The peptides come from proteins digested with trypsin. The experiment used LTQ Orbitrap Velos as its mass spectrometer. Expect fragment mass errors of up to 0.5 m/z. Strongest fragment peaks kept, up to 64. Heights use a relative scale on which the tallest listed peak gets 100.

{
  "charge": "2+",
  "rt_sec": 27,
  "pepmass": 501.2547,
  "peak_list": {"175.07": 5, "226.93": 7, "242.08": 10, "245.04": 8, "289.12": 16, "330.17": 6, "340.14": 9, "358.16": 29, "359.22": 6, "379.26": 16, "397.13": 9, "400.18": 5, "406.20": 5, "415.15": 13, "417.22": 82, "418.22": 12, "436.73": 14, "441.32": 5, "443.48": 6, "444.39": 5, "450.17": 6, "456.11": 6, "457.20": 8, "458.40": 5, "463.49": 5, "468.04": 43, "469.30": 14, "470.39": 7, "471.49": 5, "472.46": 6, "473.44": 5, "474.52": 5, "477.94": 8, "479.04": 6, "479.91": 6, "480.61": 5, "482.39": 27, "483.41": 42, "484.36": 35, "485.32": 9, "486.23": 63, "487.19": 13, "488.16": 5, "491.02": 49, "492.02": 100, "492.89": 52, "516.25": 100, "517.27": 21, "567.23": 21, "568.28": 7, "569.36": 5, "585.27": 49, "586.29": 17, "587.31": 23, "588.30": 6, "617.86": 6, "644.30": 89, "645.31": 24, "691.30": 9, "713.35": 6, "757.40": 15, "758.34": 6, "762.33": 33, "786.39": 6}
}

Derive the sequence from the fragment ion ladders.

Neutral mass 1000.495 Da (precursor m/z 501.2547, 2+).

y series, reading in from the C-terminus, initial value water plus a proton (19.018):
y1 175.07: +156.05 = R
y2 289.12: +114.05 = N
y3 417.22: +128.10 = K/Q
y4 516.25: +99.03 = V
y5 587.31: +71.06 = A
y6 644.30: +56.99 = G
y7 757.40: +113.10 = L/I
Last y ion to whole peptide (MH+): 244.10 = a gap that could be D + E, or F + P, or L/I + M, or M(+15.99) + P

Reading the b ions from the N-terminus, with a proton (1.007) as the start:
b2 245.04: +244.03 = a gap that could be D + E, or F + P, or L/I + M, or M(+15.99) + P
b3 358.16: +113.12 = L/I
b4 415.15: +56.99 = G
b5 486.23: +71.08 = A
b6 585.27: +99.04 = V
b7 713.35: +128.08 = K/Q
Remainder from the last b ion to MH+ minus water: 270.14 = a gap that could be N + R

From these steps alone: [gap 244.03]LGAV(K/Q)NR. Any L could be I.

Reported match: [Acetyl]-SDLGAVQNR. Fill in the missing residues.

- [Acetyl]-SD: calculated 244.070, observed 244.03
Total: 1000.494 Da calculated, 1000.495 Da from the precursor.

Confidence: 85%
Assigned peaks: 175.07 y(1)+, 289.12 y(2)+, 417.22 y(3)+, 516.25 y(4)+, 587.31 y(5)+, 644.30 y(6)+, 757.40 y(7)+, 379.26 y(7)++, 436.73 y(8)++, 245.04 b(2)+, 358.16 b(3)+, 415.15 b(4)+, 486.23 b(5)+, 585.27 b(6)+, 713.35 b(7)+, 400.18 y(3)-NH3+, 340.14 b(3)-H2O+, 397.13 b(4)-H2O+, 567.23 b(6)-H2O+, 330.17 a(3)+, 492.02 precursor-H2O++, 359.22 b(3)+ iso1, 418.22 y(3)+ iso1, 487.19 b(5)+ iso1, 517.27 y(4)+ iso1, 568.28 b(6)-H2O+ iso1, 586.29 b(6)+ iso1, 588.30 y(5)+ iso1, 645.31 y(6)+ iso1, 758.34 y(7)+ iso1